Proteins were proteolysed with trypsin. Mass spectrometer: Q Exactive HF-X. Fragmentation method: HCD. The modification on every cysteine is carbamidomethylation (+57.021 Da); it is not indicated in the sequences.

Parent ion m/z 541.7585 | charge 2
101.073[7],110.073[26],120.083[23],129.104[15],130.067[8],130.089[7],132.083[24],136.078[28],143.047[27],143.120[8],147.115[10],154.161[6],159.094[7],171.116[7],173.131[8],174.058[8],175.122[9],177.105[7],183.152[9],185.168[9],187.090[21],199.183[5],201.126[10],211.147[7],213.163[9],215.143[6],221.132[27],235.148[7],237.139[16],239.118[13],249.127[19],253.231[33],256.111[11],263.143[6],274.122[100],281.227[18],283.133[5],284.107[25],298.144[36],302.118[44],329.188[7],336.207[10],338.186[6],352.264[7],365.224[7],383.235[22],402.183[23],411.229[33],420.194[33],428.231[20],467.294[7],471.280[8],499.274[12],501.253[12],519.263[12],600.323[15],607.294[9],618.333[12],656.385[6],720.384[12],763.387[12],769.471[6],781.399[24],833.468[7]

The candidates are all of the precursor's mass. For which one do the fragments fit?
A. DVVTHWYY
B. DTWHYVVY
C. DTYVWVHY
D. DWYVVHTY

Answer: D (DWYVVHTY).

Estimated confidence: near certain, 99%
Identified fragments: y(2) +TY = 283.133, y(3) +H = 420.194, y(4) +V = 519.263, y(5) +V = 618.333, y(6) +Y = 781.399, b(2) +DW = 302.118, y(3)-H2O = 402.183, y(4)-H2O = 501.253, y(5)-H2O = 600.323, y(6)-H2O = 763.387, b(2)-H2O = 284.107, a(2) = 274.122, int(VVH) = 336.207, int(VHT) = 338.186, int(YVVH) = 499.274, Imm-H = 110.073, Imm-Y = 136.078, Imm-W = 159.094